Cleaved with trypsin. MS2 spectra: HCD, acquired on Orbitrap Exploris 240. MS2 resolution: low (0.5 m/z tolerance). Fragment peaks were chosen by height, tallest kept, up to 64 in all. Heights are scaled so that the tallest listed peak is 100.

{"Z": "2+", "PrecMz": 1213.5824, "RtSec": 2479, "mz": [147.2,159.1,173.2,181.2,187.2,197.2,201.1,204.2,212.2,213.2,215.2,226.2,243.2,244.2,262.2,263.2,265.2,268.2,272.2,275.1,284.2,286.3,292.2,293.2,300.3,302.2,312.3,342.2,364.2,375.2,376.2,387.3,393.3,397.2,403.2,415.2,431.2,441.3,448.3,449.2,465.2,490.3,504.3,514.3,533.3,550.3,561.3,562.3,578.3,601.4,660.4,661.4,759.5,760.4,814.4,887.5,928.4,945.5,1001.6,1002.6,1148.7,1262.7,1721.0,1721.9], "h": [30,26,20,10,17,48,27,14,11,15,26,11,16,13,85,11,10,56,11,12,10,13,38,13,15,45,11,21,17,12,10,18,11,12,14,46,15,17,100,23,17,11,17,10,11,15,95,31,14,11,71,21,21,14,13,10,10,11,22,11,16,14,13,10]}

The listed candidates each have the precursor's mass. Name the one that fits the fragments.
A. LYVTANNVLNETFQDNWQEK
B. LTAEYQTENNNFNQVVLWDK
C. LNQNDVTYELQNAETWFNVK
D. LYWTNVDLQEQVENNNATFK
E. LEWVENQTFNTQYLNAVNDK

Candidate B. Compare the matched b and y ions: 2 for A, 15 for B, 1 for C, 2 for D and 5 for E.

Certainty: 0.99
Peak identities: y1 = 147.2 | imm. W = 159.1 | a2 = 187.2 | b2-H2O = 197.2 | b2 = 215.2 | y2 = 262.2 | b3-H2O = 268.2 | b3 = 286.3 | a4 = 387.3 | b4-H2O = 397.2 | b4 = 415.2 | y3-NH3 = 431.2 | y3 = 448.3 | y3 13C = 449.2 | a5 = 550.3 | y4 = 561.3 | y4 13C = 562.3 | b5 = 578.3 | y5 = 660.4 | y5 13C = 661.4 | y6 = 759.5 | y7 = 887.5 | y8 = 1001.6 | y8 13C = 1002.6 | y9 = 1148.7 | y10 = 1262.7 | y14 = 1721.0 | y14 13C = 1721.9